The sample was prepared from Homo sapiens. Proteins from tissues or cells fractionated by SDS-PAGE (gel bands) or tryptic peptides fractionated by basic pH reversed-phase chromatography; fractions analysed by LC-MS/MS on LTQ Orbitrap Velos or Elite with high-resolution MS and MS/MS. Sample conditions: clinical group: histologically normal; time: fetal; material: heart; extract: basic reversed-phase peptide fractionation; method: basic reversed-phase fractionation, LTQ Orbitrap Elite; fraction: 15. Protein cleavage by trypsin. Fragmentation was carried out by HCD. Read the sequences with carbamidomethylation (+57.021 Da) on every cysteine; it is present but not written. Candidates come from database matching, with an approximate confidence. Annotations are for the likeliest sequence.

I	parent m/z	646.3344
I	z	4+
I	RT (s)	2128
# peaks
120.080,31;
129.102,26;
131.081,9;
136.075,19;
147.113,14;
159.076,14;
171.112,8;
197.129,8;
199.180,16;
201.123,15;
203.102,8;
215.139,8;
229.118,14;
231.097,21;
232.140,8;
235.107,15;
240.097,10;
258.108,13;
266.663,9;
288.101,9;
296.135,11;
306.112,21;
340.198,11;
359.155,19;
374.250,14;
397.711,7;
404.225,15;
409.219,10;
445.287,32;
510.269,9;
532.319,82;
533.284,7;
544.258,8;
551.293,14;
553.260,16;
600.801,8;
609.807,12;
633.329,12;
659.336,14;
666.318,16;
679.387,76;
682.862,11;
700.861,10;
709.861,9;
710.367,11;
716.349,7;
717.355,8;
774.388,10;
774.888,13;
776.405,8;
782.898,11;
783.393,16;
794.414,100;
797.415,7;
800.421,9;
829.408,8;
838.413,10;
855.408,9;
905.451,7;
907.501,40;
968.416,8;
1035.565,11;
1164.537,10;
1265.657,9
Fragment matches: 794.414 [y7] | 532.319 [y5] | 679.387 [y6] | 907.501 [y8] | 445.287 [y4] | 120.080 [immonium F] | 129.102 [y1-H2O] | 231.097 [internal TE] | 306.112 [b3] | 359.155 [internal TEQ] | 553.260 [b10++] | 201.123 [internal VT] | 235.107 [internal FS] | 159.076 [b2] | 147.113 [y1] | 659.336 [b12++] | 229.118 [internal ID] | 374.250 [y3] | 774.888 [b14++ M+1] | 258.108 [internal EQ] | 633.329 [y11++] | 609.807 [b11++] | 340.198 [y6++] | 710.367 [b13++ M+1] | 682.862 [y12++] | 1035.565 [y9] | 838.413 [b15++] | 700.861 [b13-H2O++] | 240.097 [internal EQ-H2O] | 774.388 [b14++] | 1265.657 [y11] | 709.861 [b13++] | 131.081 [a2] | 266.663 [y5++] | 288.101 [b3-H2O] | 203.102 [internal TE-CO] | 544.258 [b10-H2O++] | 829.408 [b15-H2O++] | 776.405 [y7-H2O] | 600.801 [b11-H2O++] | 397.711 [y7++]
Best hit: ASM[Oxidation]IDKAKEDIVTEQIDFSAARK (confidence 0.99)
Formula: C110H184N30O39S; Theoretical neutral mass: 2581.3058 Da; Precursor error: +1.1 ppm; Bonds covered: 14 of 22; Protein match: PALM2-AKAP2 fusion protein (PALM2AKAP2, Q9Y2D5); Residues: 537-559; Protein's organism: Homo sapiens; Order not fixed by the main ion series: A1-S2, I4-D10, A21-R22